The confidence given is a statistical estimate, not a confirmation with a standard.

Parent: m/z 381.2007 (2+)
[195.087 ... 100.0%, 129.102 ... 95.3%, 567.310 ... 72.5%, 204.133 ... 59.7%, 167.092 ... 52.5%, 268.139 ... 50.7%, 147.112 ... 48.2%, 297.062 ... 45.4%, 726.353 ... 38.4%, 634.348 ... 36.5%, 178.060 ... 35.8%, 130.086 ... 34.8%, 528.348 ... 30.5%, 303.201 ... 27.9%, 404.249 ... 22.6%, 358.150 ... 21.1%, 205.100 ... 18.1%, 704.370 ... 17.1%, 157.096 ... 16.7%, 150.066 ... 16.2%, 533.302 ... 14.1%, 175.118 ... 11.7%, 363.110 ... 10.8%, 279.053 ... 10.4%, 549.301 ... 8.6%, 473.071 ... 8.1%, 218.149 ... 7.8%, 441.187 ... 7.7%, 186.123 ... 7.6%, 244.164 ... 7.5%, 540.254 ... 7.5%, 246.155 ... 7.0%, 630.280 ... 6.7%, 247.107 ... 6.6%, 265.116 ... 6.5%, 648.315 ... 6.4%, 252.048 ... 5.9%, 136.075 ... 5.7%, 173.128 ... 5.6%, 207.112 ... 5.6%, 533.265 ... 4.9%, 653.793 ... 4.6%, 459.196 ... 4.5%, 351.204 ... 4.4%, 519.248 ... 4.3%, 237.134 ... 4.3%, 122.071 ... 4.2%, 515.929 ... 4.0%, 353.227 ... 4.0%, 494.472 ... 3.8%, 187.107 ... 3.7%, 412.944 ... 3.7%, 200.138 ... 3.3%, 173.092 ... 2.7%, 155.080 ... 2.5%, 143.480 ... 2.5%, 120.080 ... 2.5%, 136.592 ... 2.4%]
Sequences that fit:
- GHYTVGK: 0.99
Modified residues: none
Formula: C34H52N10O10
Error: +0.1 ppm
Share of listed intensity explained: 59%
Bond coverage: 6 of 6
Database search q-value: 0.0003
Stretches of unproven order: none
Annotation: y1-H2O 129.102, y1-NH3 130.086, Imm-Y 136.075, y1 147.112, VG internal 157.096, a2 167.092, y2-H2O 186.123, y2-NH3 187.107, b2 195.087, y2 204.133, YT-H2O internal 247.107, YT internal 265.116, y3 303.201, b3 358.150, y4 404.249, b4-H2O 441.187, b4 459.196, b5-H2O 540.254, y5-H2O 549.301, y5 567.310, y6 704.370

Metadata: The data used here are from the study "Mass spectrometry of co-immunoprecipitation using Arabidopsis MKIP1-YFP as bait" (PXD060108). The material is from Arabidopsis thaliana. Sample details: strain: Col-0; extract: anti-YFP co-immunoprecipitate. For digestion, trypsin was used. The mass spectrometer used for acquisition was Q Exactive. Note that fragments of known charge are reported as if singly charged.